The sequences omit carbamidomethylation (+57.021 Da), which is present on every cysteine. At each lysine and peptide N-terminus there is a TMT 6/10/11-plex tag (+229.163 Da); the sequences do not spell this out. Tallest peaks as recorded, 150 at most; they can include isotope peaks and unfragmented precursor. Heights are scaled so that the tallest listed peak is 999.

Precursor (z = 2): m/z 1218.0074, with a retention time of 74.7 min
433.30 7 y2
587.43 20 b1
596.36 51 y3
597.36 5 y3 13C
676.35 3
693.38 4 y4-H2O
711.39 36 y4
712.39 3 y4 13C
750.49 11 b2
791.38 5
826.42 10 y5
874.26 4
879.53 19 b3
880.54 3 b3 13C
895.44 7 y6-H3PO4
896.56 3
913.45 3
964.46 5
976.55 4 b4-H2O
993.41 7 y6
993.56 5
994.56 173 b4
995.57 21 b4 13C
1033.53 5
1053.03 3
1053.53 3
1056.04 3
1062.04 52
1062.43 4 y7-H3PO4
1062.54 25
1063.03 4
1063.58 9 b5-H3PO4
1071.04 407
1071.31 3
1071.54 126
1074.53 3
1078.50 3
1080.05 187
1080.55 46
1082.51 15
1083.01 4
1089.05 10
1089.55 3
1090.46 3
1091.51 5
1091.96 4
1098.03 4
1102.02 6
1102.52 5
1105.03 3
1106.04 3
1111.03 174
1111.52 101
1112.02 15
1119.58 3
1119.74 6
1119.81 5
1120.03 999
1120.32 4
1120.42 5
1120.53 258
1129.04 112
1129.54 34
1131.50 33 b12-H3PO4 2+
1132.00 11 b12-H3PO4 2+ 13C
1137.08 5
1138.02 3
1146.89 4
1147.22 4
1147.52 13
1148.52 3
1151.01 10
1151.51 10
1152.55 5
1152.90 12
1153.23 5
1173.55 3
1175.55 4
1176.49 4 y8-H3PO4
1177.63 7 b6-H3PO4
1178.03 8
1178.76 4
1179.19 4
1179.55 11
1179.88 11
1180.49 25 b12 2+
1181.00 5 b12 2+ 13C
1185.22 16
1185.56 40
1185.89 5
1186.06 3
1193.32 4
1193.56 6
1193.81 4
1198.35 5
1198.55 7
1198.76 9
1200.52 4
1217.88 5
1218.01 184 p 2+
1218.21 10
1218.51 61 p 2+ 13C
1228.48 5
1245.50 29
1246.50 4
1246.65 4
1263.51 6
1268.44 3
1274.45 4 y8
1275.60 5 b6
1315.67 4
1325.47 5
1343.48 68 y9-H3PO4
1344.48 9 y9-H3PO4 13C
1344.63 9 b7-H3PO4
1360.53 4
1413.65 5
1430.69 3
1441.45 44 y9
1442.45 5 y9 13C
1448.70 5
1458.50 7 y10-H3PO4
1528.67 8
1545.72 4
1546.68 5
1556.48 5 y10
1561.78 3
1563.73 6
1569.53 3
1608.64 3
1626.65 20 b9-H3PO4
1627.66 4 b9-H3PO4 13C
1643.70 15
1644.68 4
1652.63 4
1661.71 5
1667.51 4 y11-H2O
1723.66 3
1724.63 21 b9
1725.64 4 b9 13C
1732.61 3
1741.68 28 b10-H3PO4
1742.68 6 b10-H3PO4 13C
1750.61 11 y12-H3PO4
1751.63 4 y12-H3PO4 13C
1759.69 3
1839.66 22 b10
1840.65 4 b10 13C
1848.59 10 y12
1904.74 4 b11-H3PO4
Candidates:
1. KYEDS[+79.9663]NS[+79.9663]S[+79.9663]DDYKG	fairly confident
Chemical formula: C86[13C]12H153N19[15N]3O43P3
Calculated monoisotopic mass: 2433.9988 Da
Precursor error: +0.6 ppm
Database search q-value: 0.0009
Species: Plasmodium falciparum

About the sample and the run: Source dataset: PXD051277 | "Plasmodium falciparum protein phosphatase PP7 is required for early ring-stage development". The sample material stems from Plasmodium falciparum 3D7. Recorded for this sample: strain: 3D7 DiCre PP7-HA:loxP; material: schizonts (saponin-lysed parasite pellet); medium: RPMI 1640 with Albumax II in human erythrocytes; extract: SMOAC phosphopeptide enrichment, basic reversed-phase fractionation; tmt channels: vehicle (DMSO) vs rapamycin-induced PP7 disruption, 5 each; fraction: fraction 4. Digest: trypsin. Fragmentation by CID; spectra measured on Orbitrap Eclipse.